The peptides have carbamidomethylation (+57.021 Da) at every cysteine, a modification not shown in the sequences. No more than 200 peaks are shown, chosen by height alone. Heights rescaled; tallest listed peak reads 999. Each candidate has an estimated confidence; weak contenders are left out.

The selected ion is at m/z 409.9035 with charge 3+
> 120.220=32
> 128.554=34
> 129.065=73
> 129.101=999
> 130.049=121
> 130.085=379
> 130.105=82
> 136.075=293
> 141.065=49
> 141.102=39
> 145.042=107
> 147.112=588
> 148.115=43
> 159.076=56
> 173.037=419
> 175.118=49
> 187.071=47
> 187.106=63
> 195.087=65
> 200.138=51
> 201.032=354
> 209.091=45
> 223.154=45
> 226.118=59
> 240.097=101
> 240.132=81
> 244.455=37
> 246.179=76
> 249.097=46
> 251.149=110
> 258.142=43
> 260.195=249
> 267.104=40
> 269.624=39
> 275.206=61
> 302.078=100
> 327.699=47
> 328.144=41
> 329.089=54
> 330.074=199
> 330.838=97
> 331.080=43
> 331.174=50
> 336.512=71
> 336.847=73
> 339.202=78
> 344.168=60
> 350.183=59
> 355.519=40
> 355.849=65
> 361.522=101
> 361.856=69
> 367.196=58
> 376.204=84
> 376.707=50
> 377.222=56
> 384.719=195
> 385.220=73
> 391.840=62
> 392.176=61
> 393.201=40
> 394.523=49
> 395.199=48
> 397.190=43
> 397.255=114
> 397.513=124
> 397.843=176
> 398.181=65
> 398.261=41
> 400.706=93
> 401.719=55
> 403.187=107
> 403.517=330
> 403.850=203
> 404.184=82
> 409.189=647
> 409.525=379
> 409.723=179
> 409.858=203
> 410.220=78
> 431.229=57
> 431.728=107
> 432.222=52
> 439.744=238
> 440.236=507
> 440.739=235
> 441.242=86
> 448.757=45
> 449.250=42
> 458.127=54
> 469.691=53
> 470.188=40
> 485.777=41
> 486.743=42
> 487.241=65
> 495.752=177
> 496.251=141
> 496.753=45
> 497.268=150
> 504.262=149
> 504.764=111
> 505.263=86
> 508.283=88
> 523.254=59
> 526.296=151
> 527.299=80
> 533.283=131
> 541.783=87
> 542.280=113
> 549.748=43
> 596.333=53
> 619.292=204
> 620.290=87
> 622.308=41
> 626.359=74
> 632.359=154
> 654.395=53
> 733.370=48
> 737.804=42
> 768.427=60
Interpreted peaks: y1+ = 147.112; y2+ = 275.206; y4+ = 533.283; y5+ = 632.359; y9++ = 485.777; b2+ = 258.142; b5+ = 497.268; b6+ = 596.333; y1-H2O+ = 129.101; y1-NH3+ = 130.085; y10-NH3++ = 541.783; b2-H2O+ = 240.132; b7-H2O++ = 339.202; y1-H2O+ isotope = 130.105; y1+ isotope = 148.115; y10-NH3++ isotope = 542.280
Top candidate: KEPAAVVEEKK
Posterior probability: 0.95
Other contenders: none in contention
Formula: C54H94N14O18
Calculated mass: 1226.6871 Da
From protein: AT hook Transcription Factor family (attf-2, O17406)
Location: 148-158
Neutral mass: 1226.689 Da
Order not shown by the fragments: K1-E2, P3-A5

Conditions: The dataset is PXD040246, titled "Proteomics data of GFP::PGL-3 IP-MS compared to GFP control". The sample originates from Caenorhabditis elegans. Recorded for this sample: material: embryos; treatment: heat stress (26 °C); extract: GFP-Trap immunoprecipitation. Proteins were digested with trypsin. The fragmentation method was HCD, and the measurements were made on Orbitrap Exploris 480.